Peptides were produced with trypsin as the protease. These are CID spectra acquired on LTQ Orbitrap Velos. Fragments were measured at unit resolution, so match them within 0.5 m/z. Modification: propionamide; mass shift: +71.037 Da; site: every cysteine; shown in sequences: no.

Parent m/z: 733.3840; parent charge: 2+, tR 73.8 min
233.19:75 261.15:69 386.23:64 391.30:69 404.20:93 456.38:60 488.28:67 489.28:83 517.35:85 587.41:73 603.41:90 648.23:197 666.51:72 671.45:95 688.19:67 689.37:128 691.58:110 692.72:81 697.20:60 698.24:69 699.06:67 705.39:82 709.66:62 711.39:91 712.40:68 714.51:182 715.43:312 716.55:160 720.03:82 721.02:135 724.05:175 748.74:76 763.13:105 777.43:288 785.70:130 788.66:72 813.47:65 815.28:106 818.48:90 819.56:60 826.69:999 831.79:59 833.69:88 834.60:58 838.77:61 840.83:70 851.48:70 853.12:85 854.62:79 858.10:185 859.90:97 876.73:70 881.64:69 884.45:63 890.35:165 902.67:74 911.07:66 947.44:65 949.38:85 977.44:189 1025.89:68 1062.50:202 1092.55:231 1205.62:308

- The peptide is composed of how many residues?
  The peptide has 12 residues.

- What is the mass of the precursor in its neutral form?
  Mass (neutral) 1464.753 Da, computed as (m/z − 1.00728) × 2.

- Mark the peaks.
  m/z 404.20: y3
m/z 517.35: y4
m/z 648.23: y5
m/z 777.43: y6
m/z 890.35: y7
m/z 977.44: y8
m/z 1092.55: y9
m/z 1205.62: y10
m/z 603.41: y10²⁺
m/z 261.15: b2
m/z 489.28: b4
m/z 689.37: b6
m/z 818.48: b7
m/z 949.38: b8
m/z 1062.50: b9
m/z 386.23: y3-H2O
m/z 671.45: b6-H2O
m/z 233.19: a2
m/z 819.56: b7 M+1

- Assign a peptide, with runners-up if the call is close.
  FLIDSIEMLEQK - 99%